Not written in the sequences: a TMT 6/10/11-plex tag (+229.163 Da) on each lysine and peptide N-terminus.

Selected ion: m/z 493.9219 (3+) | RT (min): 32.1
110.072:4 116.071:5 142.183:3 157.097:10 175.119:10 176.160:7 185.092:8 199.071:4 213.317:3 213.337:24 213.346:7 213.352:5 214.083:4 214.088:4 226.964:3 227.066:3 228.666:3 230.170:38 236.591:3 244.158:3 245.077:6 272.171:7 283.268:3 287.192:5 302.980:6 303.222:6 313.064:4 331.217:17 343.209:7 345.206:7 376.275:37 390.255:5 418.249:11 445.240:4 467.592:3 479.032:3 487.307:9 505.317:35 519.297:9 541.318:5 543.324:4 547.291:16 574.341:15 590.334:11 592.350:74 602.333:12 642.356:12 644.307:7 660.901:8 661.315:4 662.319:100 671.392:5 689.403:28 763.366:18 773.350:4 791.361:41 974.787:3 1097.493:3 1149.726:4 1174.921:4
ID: TSEDEPSEK
Confidence in the match: firm, 99%
Next best: none close
Mods: only the fixed ones | Calculated monoisotopic mass: 1478.7506 Da | Mass error: -4.6 ppm | Explained intensity: 72% | Bonds covered: 8 of 8 | Observed mass: 1478.744 Da | Order not shown by the fragments: none
Peak identities: internal-PS-CO 157.10; internal-PS 185.09; internal-ED-H2O 227.07; cleaved tag 230.17; y2-H2O 2+ 244.16; internal-ED 245.08; a1 303.22; b1 331.22; y4 2+ 345.21; y1 376.28; a2 390.26; b2 418.25; y2-H2O 487.31; y2 505.32; a3 519.30; b3 547.29; y3-H2O 574.34; y3 592.35; b4-H2O 644.31; b4 662.32; y4-H2O 671.39; y4 689.40; a5 763.37; b5-H2O 773.35; b5 791.36

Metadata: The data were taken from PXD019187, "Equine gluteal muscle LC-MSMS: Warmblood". Sample: Equus caballus. Experimental condition: strain: Warmblood; material: gluteus medius muscle; mixed groups: myofibrillar myopathy and control horses in one TMT10 set; extract: RIPA buffer protein extract, tryptic peptides. Enzyme: trypsin. Instrument for these spectra: Q Exactive HF.